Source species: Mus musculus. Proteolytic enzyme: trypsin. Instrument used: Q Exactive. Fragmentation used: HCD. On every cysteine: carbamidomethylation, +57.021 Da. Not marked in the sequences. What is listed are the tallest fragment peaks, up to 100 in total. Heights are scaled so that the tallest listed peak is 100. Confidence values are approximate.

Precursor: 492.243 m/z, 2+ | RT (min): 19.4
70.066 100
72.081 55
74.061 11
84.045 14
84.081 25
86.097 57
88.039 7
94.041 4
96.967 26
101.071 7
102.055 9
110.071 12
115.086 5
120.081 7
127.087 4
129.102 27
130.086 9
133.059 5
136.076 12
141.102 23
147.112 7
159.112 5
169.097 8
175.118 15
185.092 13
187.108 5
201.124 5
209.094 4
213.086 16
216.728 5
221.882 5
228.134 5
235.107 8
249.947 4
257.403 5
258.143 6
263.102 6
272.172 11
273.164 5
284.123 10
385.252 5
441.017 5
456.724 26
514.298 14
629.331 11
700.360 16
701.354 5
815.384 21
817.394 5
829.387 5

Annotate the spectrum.
ion	m/z
y1	175.118
y2	272.172
y3	385.252
y4	514.298
y5	629.331
y6	700.360
y7	815.384
y8^2	456.724
b2	169.097
b3	284.123
a2	141.102
internal-PD-CO	185.092
internal-PD	213.086
imm. P	70.066
imm. E-H2O	84.045
imm. L/I	86.097
imm. D	88.039
imm. E	102.055

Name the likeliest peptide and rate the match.
1) APDADELPR, very strong, 99%

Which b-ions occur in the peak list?
b2 and b3.